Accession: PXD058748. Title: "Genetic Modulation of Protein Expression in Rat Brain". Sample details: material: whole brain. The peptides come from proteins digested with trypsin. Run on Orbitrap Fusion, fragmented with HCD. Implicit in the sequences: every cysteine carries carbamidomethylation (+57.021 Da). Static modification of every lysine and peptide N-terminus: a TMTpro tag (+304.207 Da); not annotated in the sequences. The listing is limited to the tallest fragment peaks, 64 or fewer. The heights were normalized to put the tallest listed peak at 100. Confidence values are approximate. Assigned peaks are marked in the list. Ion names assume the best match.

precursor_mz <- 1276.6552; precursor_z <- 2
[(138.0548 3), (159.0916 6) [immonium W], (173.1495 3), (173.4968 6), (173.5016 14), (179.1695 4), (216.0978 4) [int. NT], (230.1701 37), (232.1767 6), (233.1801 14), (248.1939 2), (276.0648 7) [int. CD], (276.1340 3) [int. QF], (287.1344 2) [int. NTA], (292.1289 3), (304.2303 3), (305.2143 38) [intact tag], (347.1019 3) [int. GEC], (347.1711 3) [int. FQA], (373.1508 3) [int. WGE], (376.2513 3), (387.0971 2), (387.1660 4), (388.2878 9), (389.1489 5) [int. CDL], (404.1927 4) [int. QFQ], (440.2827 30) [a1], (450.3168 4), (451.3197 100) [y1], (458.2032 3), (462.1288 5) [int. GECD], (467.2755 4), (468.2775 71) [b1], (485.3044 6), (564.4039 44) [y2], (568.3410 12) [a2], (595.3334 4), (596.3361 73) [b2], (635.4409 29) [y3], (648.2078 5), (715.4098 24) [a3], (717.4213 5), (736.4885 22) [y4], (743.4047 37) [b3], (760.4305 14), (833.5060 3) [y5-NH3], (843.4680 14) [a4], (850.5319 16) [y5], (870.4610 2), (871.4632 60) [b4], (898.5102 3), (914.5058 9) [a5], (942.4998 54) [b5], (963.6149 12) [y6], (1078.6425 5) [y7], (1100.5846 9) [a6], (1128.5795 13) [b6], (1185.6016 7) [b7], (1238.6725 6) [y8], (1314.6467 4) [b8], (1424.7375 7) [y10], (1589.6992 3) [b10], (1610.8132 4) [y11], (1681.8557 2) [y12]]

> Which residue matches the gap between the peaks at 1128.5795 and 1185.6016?
The difference is 57.0221, which corresponds to glycine (G), residue mass 57.0215.

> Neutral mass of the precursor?
2551.296 Da, where the mass equals 2 times (m/z − 1.00728).

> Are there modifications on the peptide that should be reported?
No reportable modification.

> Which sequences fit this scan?
YQFQAWGECDLNTALK
Confidence: 0.99